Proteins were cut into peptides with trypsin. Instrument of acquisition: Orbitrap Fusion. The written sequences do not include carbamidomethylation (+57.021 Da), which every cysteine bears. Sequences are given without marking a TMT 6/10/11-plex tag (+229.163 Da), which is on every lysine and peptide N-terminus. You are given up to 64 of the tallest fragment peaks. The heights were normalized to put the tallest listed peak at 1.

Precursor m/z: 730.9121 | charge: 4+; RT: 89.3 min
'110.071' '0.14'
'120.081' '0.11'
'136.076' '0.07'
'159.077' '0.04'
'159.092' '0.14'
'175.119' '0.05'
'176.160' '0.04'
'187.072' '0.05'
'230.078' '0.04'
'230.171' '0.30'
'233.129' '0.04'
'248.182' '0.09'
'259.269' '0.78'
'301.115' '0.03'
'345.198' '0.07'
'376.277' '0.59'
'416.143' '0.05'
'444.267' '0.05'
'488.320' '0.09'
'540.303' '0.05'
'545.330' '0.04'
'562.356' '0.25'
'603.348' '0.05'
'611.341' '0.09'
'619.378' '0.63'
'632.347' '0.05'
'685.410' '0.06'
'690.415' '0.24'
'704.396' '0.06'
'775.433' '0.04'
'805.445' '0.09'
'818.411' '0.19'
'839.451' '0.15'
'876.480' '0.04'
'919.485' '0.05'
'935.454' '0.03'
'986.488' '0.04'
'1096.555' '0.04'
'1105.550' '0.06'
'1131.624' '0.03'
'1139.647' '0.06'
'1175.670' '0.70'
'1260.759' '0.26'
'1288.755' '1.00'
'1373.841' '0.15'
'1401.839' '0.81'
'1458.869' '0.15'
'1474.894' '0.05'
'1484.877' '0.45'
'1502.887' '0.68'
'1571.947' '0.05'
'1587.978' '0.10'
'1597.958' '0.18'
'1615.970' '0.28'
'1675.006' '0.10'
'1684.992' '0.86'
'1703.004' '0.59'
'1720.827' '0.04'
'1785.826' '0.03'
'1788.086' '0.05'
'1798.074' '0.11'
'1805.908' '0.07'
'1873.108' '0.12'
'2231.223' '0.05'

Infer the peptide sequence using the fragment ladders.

The precursor appears at m/z 730.9121 with charge 4+; its neutral mass is 2919.619 Da.

y ions: C-terminus first, starting mass water plus a proton (19.018):
y1 376.277: +357.259 = K(+229.16)
y2 562.356: +186.079 = W
y3 619.378: +57.022 = G
y4 690.415: +71.037 = A
y5 805.445: +115.030 = D
y6 919.485: +114.040 = N
y? 1105.550: +186.065 = a gap (could be W, or A + D, or E + G, in either order)
Last y -> MH+ (whole peptide): 1815.08 = an open gap

b series read N-terminus first; origin at a proton (1.007):
b1 345.198: +344.191 = D with the terminal +229.16
b2 444.267: +99.069 = V
b4 632.347: +188.080 = a gap (could be G + M, or S + T, in either order)
b? 818.411: +186.064 = a gap (could be W, or A + D, or E + G, in either order)
b? 1175.670: +357.259 = K(+229.16)
b? 1288.755: +113.085 = L/I
b? 1401.839: +113.084 = L/I
b? 1502.887: +101.048 = T
b? 1615.970: +113.083 = L/I
b? 1703.004: +87.034 = S
b? 1873.108: +170.104 = a gap (could be A + V, or G + L/I, in either order)
b? 2231.223: +358.115 = an open gap

Joining the ladders at b 1703.004 and y 1105.550: 113.08 = L/I
Joining the ladders at b 1873.108 and y 1105.550: 57.02 = G
Joining the ladders at b 1873.108 and y 919.485: 129.04 = E

Partial sequence: DV(188.080 Da)(186.064 Da)KLLTLSLGENDAGWK. L is written for L/I.

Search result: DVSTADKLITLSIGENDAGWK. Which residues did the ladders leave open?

ST accounts for the 188.080 gap (calc. 188.080).
AD accounts for the 186.064 gap (calc. 186.064).
Calculated mass 2919.616 Da; observed 2919.619 Da.

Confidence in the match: 0.99
Marked peaks: 376.28 y1+, 562.36 y2+, 619.38 y3+, 690.42 y4+, 805.45 y5+, 919.49 y6+, 1105.55 y8+, 345.20 b1+, 444.27 b2+, 632.35 b4+, 818.41 b6+, 1175.67 b7+, 1288.76 b8+, 1401.84 b9+, 1502.89 b10+, 1615.97 b11+, 1703.00 b12+, 1873.11 b14+, 2231.22 b17+, 545.33 y2-NH3+, 1484.88 b10-H2O+, 1597.96 b11-H2O+, 1684.99 b12-H2O+, 1798.07 b13-H2O+, 1260.76 a8+, 1373.84 a9+, 1474.89 a10+, 1587.98 a11+, 1675.01 a12+, 159.08 internal AD-CO, 187.07 internal AD, 230.08 internal ND, 301.12 internal GEN, 416.14 internal GEND, 159.09 immonium W, 230.17 tag ion